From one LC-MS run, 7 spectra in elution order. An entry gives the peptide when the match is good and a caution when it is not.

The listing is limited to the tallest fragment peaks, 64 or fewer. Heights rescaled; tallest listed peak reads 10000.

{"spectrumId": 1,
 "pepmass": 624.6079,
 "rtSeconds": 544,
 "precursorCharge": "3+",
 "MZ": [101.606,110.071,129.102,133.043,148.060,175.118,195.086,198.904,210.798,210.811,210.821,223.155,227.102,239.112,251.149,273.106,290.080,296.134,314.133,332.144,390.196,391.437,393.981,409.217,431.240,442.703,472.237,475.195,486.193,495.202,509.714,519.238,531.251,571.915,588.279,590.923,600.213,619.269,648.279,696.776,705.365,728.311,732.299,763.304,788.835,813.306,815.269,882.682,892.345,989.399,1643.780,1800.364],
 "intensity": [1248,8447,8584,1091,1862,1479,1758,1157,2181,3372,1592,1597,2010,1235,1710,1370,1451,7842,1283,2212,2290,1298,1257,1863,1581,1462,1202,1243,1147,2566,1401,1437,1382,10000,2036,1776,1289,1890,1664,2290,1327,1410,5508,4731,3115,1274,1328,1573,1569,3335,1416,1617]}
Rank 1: no reliable match
Observed mass: 1870.802 Da

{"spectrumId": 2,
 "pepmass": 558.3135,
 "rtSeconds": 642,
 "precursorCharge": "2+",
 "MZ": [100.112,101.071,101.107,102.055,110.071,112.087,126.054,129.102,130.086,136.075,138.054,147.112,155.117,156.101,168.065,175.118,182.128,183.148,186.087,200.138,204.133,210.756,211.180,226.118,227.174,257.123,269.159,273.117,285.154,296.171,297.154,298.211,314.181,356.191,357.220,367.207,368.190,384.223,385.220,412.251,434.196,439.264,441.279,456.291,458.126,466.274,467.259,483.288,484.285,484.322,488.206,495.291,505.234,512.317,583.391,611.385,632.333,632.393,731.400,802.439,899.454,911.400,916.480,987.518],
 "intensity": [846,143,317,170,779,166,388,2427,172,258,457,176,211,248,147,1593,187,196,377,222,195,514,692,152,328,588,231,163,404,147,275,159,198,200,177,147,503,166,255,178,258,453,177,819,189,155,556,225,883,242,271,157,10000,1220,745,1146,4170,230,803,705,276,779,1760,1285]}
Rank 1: no confident match
Observed mass: 1114.612 Da

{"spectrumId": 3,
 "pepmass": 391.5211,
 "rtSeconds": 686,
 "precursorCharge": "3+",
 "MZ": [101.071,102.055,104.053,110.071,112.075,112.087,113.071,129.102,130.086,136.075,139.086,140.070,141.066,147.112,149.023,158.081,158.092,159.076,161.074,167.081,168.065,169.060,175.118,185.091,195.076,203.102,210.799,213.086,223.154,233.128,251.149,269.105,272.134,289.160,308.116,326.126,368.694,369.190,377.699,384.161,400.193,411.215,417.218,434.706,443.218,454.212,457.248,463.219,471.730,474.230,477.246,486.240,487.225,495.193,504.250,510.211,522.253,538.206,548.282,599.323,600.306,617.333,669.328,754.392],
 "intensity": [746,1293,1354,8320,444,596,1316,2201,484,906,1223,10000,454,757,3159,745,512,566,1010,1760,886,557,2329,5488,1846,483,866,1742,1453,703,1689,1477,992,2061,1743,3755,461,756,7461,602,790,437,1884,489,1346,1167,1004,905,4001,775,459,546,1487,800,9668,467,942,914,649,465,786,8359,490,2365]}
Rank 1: ETGMHLSQNR
Conf.: confident, 99%
Also possible: n/a
Chemical formula: C46H77N17O17S
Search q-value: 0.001
Observed mass: 1171.541 Da
Peak assignments:
ion	m/z
imm(Q)	101.07
a1	102.06
imm(M)	104.05
imm(H)	110.07
imm(R-NH3)	112.09
internal TG-H2O	141.07
y1-NH3	158.09
internal TG	159.08
y1	175.12
a2	203.10
b2-H2O	213.09
internal HL-CO	223.15
internal HL	251.15
internal MH	269.11
y2-NH3	272.13
y2	289.16
internal GMH	326.13
y6-H2O^2	368.69
y6-NH3^2	369.19
y6^2	377.70
y3-NH3	400.19
y3	417.22
y7-NH3^2	434.71
y7^2	443.22
y8-NH3^2	463.22
y8^2	471.73
y4-H2O	486.24
y4-NH3	487.23
y4	504.25
y9^2	522.25
b5-H2O	538.21
y5-H2O	599.32
y5-NH3	600.31
y5	617.33
y6	754.39

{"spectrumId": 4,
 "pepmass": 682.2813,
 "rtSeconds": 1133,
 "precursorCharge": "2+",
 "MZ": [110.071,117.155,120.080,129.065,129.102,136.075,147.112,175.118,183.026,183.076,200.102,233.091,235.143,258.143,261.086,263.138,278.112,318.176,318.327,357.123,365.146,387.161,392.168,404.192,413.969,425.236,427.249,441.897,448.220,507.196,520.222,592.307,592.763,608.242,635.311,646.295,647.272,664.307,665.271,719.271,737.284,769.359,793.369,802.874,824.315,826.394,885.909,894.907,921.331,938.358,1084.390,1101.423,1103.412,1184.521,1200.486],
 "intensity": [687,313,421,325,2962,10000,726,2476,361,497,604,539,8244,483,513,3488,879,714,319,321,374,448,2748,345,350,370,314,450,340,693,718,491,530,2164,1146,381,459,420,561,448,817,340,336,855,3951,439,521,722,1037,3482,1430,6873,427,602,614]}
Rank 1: YVYNSETDGC[Carbamidomethyl]R
Conf.: confident, 99%
Also possible: n/a
Chemical formula: C56H82N16O22S
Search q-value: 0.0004
Observed mass: 1362.548 Da
Peak assignments:
ion	m/z
imm(Y)	136.08
y1	175.12
a2	235.14
b2	263.14
internal YN	278.11
internal YNS	365.15
y3	392.17
y4	507.20
y5	608.24
y6-H2O	719.27
y6	737.28
y7	824.32
y8-NH3	921.33
y8	938.36
y9-NH3	1084.39
y9	1101.42
y10	1200.49

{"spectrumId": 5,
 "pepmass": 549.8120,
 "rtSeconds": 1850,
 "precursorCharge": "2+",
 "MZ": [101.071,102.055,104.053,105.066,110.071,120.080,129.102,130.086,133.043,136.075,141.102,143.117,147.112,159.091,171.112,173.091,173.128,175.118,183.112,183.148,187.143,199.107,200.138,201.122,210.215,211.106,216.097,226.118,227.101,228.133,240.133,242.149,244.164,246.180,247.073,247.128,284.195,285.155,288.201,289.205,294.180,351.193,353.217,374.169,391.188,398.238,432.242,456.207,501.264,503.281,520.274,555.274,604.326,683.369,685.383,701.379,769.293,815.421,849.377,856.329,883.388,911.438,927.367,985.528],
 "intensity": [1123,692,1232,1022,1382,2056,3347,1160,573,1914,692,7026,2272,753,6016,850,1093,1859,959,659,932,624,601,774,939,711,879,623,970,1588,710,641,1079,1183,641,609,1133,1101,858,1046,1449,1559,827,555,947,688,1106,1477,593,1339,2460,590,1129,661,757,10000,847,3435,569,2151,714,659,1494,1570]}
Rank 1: LGLNPTAGEVK
Conf.: confident, 99%
Also possible: n/a
Chemical formula: C48H83N13O16
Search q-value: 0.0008
Observed mass: 1097.609 Da
Peak assignments:
ion	m/z
imm(E)	102.06
y1-H2O	129.10
y1-NH3	130.09
a2	143.12
y1	147.11
b2	171.11
internal TA	173.09
internal PT	199.11
internal LN-CO	200.14
internal LN	228.13
y2	246.18
b3	284.20
internal GLN	285.16
y7^2	351.19
b4	398.24
y4	432.24
internal PTAGE	456.21
y5	503.28
internal PTAGEV	555.27
y6	604.33
y7-H2O	683.37
y7	701.38
y8	815.42
y10	985.53

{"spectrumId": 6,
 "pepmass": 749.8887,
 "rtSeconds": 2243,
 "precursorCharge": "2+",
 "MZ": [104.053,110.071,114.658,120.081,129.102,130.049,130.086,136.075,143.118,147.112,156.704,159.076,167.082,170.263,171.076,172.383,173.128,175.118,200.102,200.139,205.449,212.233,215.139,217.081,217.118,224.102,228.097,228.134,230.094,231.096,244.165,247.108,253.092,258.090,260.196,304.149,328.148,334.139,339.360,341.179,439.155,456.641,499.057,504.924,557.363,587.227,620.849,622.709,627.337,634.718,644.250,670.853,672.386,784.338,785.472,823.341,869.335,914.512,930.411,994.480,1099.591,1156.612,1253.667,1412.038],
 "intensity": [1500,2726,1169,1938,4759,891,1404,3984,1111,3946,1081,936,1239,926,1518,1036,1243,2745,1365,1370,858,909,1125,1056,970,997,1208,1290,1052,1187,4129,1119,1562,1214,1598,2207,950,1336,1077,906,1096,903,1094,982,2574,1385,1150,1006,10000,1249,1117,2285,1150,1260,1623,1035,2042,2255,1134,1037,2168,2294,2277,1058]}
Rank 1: ASSPGGQELDSPIIK
Conf.: confident, 99%
Also possible: n/a
Chemical formula: C64H107N17O24
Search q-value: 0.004
Observed mass: 1497.763 Da
Peak assignments:
ion	m/z
y1-H2O	129.10
y1-NH3	130.09
y1	147.11
b2	159.08
b3-H2O	228.10
y2	260.20
y5	557.36
y12^2	627.34
y13^2	670.85
y6	672.39
y7	785.47
y8	914.51
y10	1099.59
y11	1156.61
y12	1253.67

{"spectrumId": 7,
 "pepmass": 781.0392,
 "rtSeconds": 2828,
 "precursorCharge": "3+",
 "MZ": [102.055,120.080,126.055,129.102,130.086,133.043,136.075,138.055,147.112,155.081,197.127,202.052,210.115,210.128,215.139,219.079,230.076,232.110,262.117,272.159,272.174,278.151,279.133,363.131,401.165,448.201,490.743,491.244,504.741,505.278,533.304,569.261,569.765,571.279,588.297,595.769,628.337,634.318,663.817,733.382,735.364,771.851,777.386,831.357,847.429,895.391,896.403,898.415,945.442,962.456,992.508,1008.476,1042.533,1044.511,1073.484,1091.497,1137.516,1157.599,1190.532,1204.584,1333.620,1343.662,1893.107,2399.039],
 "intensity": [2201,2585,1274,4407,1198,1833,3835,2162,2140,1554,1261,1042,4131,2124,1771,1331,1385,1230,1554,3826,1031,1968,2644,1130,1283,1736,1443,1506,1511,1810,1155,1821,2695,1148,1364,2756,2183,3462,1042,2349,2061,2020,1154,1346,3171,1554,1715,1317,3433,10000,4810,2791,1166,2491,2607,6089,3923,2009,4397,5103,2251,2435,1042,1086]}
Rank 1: KKFESDC[Carbamidomethyl]IELEN[Deamidated]NVENLMK
Conf.: fairly confident, 95%
Also possible: n/a
Chemical formula: C99H161N25O36S2
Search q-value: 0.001
Observed mass: 2340.096 Da
Peak assignments:
ion	m/z
imm(E)	102.06
imm(F)	120.08
b2^2	129.10
y1-NH3	130.09
imm(C(cam))	133.04
y1	147.11
internal N[Deamidated]N	230.08
y2	278.15
b7^2	448.20
b8^2	504.74
y4	505.28
b4	533.30
b9^2	569.26
y5	634.32
y6	733.38
b6	735.36
y7	847.43
b7	895.39
y8	962.46
b8	1008.48
y9-H2O	1073.48
y9	1091.50
b9	1137.52
y10	1204.58
y11	1333.62

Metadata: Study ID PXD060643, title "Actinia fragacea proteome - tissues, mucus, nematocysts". The sample originates from Actinia fragacea. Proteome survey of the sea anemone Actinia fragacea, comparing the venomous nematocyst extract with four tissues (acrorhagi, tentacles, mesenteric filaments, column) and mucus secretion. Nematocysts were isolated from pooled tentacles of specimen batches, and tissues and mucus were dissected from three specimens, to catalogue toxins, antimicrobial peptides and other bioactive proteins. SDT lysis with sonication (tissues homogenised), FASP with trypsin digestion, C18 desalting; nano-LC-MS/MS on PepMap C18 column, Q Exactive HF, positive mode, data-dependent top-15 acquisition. Sample details: extract: SDT buffer protein extract, trypsin digest. The proteins underwent trypsin digestion. Mass spectrometer used: Q Exactive HF.